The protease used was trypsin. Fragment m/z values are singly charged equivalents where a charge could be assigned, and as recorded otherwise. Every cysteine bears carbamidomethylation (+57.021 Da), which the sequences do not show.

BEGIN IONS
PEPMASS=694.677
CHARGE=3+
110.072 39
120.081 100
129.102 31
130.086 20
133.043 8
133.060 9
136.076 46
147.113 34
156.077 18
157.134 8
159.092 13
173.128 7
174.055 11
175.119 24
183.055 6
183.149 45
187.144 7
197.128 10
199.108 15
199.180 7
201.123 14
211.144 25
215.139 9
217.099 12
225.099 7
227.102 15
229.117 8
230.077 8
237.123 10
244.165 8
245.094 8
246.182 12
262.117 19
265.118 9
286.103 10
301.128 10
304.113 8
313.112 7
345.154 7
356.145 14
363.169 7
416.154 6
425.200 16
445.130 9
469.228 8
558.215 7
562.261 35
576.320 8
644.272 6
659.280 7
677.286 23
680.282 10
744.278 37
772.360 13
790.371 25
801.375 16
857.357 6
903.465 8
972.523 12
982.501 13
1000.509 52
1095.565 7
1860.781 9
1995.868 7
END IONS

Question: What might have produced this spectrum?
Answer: FNTYLNDTLPIIN(deam)HYDK [near certain, 99%]

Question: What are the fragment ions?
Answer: imm F (120.081), y8 (1000.509), imm Y (136.076), LP-CO internal (183.149), imm H (110.072), y4 (562.261), y1 (147.113), y1-H2O (129.102), LP internal (211.144), y6 (790.371), y5 (677.286), y1-NH3 (130.086), b2 (262.117), y3 (425.200), IN(deam)-CO internal (201.123), y8-H2O (982.501), y6-H2O (772.360), TY-CO internal (237.123), HY internal (301.128), TL-H2O internal (197.128), TL internal (215.139), TY internal (265.118), ND internal (230.077), IN(deam) internal (229.117), b2-NH3 (245.094), TL-CO internal (187.144), b3-H2O (345.154), y5-H2O (659.280), b3 (363.169), N(deam)HY internal (416.154)

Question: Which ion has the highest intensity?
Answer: The peak at m/z 120.081 is imm F: the immonium ion of phenylalanine.